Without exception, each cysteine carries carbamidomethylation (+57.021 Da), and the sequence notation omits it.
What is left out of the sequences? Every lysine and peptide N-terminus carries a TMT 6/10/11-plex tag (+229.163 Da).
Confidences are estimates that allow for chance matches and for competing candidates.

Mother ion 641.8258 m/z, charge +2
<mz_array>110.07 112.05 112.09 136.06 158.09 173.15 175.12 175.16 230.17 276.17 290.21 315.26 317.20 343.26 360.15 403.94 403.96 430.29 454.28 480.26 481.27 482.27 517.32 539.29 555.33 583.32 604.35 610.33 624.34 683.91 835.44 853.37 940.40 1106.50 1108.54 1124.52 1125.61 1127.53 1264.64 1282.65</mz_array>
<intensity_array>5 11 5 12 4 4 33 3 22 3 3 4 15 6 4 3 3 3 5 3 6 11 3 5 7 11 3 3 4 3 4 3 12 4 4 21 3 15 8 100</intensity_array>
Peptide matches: {"LSSSSGSASDR": "confident, 99%"}
Formula: C47[13C]4H88N15[15N]O22 | Precursor error: +0.5 ppm | Bond coverage: 6 of 10 | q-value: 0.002 | Protein's organism: Homo sapiens | Order not fixed by the main ion series: S5-S7, A8-D10
Peaks accounted for: 175.12 y1+, 853.37 y9+, 940.40 y10+, 343.26 b1+, 430.29 b2+, 517.32 b3+, 604.35 b4+, 835.44 b7+, 1108.54 b10+, 158.09 y1-NH3+, 360.15 y3-NH3+, 315.26 a1+, 1282.65 prec+, 112.09 immonium R-NH3, 230.17 whole tag

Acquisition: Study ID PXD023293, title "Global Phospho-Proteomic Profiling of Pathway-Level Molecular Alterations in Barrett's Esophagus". The biological source of the sample is Homo sapiens. Experimental condition: material: esophageal biopsy; multiplexed: Barrett's esophagus, paired adjacent normal and non-Barrett's control biopsies. The digesting enzyme was trypsin. What were the spectra measured on? Q Exactive HF-X. These are deconvoluted peaks, so an ion of higher charge, the precursor included, can appear at its 1+ m/z.